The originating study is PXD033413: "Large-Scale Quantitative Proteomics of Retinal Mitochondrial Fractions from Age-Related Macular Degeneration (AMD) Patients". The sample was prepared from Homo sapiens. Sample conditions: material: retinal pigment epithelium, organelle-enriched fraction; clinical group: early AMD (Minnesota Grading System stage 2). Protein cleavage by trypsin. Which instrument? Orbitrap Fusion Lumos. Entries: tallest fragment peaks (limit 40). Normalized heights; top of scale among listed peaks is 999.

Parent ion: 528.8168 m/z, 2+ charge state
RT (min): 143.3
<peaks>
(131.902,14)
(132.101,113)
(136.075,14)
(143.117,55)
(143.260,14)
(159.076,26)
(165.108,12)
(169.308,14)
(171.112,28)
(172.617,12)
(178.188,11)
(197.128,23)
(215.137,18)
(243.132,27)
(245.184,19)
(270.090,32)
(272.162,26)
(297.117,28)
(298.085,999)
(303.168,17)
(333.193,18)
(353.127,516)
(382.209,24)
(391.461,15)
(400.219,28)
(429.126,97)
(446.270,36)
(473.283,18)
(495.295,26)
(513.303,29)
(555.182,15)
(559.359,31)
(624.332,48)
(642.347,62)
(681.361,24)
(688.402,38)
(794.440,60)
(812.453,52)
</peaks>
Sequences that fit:
1. TGLAGLEIGIL - 0.99
PTMs: none
Monoisotopic mass: 1055.6227 Da
Precursor error: -3.4 ppm
Explained intensity: 19%
Backbone bonds with an ion: 7 of 10
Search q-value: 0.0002
Measured neutral mass: 1055.619 Da
Order not fixed by the main ion series: T1-G2, A4-G5, I8-G9
Annotated peaks:
mz,ion
132.101,y1
642.347,b7
794.440,b9-H2O
812.453,b9
624.332,b7-H2O
513.303,b6
400.219,b5
272.162,b3
159.076,b2
495.295,b6-H2O
382.209,b5-H2O
245.184,y2